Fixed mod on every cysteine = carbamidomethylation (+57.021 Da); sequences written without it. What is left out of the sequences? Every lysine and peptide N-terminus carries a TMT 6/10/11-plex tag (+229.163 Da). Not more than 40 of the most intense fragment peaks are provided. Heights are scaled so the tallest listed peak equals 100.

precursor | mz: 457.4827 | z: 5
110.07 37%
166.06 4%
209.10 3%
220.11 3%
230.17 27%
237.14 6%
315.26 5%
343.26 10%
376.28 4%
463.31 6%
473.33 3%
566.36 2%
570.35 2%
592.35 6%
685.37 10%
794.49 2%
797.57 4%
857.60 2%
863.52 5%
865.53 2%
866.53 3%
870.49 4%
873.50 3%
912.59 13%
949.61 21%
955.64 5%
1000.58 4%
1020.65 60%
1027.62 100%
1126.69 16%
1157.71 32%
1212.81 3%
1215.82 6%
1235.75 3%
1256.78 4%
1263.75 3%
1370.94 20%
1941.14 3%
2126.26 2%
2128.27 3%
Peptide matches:
* LPKDDVHAKESK (very strong)
Mods: only the fixed ones
Precursor error: +0.1 ppm
Explained intensity: 84%
Bond coverage: 10 of 11
From protein: DNA-dependent protein kinase catalytic subunit (PRKDC, P78527)
Protein positions: 1884-1895
Protein's organism: Homo sapiens
Precursor neutral mass: 2282.377 Da
Residues the ladder does not order: P2-K3
Fragment ions: y1 +K 376.28; y2 +S 463.31; y3 +E 592.35; y4 +K 949.61; y5 +A 1020.65; y6 +H 1157.71; y7 +V 1256.78; y11 1941.14; b1 +L 343.26; b3 +PK 797.57; b4 +D 912.59; b5 +D 1027.62; b6 +V 1126.69; b7 +H 1263.75; y6-H2O 2+ 570.35; a1 315.26; a7 1235.75; internal HA 209.10; internal VH 237.14; internal HAK 566.36; internal PKDD 685.37; immonium H 110.07; cleaved tag 230.17

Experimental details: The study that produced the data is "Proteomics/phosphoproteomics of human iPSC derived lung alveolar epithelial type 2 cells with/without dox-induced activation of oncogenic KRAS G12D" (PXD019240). Source organism: Homo sapiens. Experimental condition: strain: iPSC line with NKX2-1 GFP and SFTPC tdTomato reporters; material: iPSC-derived alveolar epithelial type 2 cells; genotype: doxycycline-inducible KRAS G12D in AAVS1; extract: whole proteome; tmt mix: doxycycline vs vehicle. The proteins had been digested by trypsin. Instrument used: Q Exactive HF-X. Fragments with a clear isotope pattern were recalculated as singly charged ions.